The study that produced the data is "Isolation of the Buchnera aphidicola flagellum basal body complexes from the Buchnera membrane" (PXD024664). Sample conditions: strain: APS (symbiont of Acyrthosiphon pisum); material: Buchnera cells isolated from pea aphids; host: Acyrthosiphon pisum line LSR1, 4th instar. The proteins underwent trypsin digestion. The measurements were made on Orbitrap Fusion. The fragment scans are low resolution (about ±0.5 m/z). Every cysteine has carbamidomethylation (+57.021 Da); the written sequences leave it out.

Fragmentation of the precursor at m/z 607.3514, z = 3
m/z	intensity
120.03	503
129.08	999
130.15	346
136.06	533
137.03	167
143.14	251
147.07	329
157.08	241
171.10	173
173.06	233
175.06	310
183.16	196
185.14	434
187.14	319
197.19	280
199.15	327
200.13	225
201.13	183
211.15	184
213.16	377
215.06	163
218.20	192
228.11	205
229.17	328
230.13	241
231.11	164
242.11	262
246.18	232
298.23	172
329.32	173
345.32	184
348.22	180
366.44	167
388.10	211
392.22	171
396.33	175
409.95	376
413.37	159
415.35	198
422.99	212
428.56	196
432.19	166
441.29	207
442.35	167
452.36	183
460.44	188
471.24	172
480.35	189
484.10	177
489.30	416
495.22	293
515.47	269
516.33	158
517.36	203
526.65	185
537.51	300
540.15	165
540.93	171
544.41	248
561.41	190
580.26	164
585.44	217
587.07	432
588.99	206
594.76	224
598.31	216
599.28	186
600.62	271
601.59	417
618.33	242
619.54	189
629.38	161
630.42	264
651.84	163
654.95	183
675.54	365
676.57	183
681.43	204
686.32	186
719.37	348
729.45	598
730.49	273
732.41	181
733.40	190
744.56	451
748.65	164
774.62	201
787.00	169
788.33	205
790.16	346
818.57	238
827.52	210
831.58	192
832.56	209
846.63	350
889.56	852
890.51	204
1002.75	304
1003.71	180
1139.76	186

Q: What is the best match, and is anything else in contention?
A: KITQPLHIGITESGGLR 0.99

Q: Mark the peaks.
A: 175.06 (y1 +R), 345.32 (y3 +GL), 489.30 (y5 +SG), 618.33 (y6 +E), 719.37 (y7 +T), 832.56 (y8 +I), 889.56 (y9 +G), 1002.75 (y10 +I), 1139.76 (y11 +H), 675.54 (y13++ +PL), 790.16 (y15++ +TQ), 846.63 (y16++ +I), 242.11 (b2 +KI), 681.43 (b6), 818.57 (b7 +H), 409.95 (b7++), 471.24 (b4 or y5-H2O), 601.59 (prec-H2O+++), 890.51 (y9 M+1), 1003.71 (y10 M+1)

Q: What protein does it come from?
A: 4-hydroxy-3-methylbut-2-en-1-yl diphosphate synthase (flavodoxin) (ispG, P57374), residues 199 to 215.

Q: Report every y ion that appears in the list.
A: y1, y3, y5, y6, y7, y8, y9, y10, y11, y13, y15 and y16.